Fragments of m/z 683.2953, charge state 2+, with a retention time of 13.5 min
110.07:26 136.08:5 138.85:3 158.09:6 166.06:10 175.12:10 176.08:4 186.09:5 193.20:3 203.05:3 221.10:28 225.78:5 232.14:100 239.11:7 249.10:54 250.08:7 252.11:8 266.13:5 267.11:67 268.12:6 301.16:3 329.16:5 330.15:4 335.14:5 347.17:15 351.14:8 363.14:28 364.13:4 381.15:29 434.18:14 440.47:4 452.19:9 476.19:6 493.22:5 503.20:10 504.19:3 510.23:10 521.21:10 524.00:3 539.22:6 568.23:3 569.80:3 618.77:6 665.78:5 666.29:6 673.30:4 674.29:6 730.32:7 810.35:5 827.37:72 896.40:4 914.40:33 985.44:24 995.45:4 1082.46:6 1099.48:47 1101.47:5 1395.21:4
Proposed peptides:
#1 EHNASPGYYDGR (confidence 99%)
Modified residues: none | Elemental formula: C58H80N18O21 | Theoretical neutral mass: 1364.5745 Da | Precursor mass error: +1.1 ppm | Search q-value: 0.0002 | Measured neutral mass: 1364.576 Da
Fragment ions: y1 (175.12); y2 (232.14); y3 (347.17); y4 (510.23); y5 (673.30); y6 (730.32); y7 (827.37); y8 (914.40); y9 (985.44); y9 2+ (493.22); y10 (1099.48); y11 2+ (618.77); b2 (267.11); b3 (381.15); b4 (452.19); b5 (539.22); y1-NH3 (158.09); y3-H2O (329.16); y3-NH3 (330.15); y7-NH3 (810.35); y8-H2O (896.40); y10-NH3 (1082.46); b2-H2O (249.10); b3-H2O (363.14); b4-H2O (434.18); b5-H2O (521.21); a2 (239.11); prec-H2O 2+ (674.29); internal NA (186.09); internal HN (252.11); immonium H (110.07); immonium Y (136.08)

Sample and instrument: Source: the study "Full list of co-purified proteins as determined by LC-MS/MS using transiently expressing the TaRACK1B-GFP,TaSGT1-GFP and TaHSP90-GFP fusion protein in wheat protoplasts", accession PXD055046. Organism: Triticum aestivum. The sample: material: protoplasts; genotype: transient expression of TaSGT1-GFP; treatment: bait TaSGT1-GFP; time: 16 h after transfection; extract: immunoprecipitation eluate. Protease used: trypsin. Fragmentation: HCD.